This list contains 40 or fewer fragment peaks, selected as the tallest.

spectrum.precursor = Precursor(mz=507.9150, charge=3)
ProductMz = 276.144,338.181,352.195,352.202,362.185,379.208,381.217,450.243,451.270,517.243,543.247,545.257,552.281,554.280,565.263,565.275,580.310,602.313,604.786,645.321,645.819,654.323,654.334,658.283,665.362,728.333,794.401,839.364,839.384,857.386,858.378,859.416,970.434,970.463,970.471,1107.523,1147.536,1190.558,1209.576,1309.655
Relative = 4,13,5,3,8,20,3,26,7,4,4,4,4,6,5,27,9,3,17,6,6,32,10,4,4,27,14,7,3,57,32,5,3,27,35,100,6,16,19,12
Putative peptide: DVVTHIEYDAFGR
Confidence in the match: confident, 99%
Modified residues: none | Calculated monoisotopic mass: 1520.7260 Da | Precursor mass error: -1.8 ppm | Share of listed intensity explained: 71% | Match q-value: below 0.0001 | Observed mass: 1520.723 Da | Order not fixed by the main ion series: D1-V2, F11-R13
Assigned peaks:
338.181  internal VTH
362.185  y3-NH3
379.208  y3
450.243  y4
451.270  internal VTHI
545.257  y9-H2O^2
552.281  b5
565.275  y5
604.786  y10^2
645.321  y11-H2O^2
645.819  y11-NH3^2
654.323  y11^2
665.362  b6
728.333  y6
794.401  b7
839.364  y7-H2O
857.386  y7
970.463  y8
1107.523  y9
1190.558  y10-H2O

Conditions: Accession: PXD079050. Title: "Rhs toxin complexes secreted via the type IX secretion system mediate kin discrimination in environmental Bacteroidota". Organism(s): Chryseobacterium nematophagum. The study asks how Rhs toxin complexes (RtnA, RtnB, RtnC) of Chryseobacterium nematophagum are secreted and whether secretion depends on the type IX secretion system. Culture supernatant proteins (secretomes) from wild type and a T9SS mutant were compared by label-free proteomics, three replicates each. The sample: material: culture supernatant (secreted proteins); genotype: wild type; time: overnight culture; extract: TCA precipitation. Peptides were produced with trypsin as the protease. For these measurements the instrument was timsTOF HT.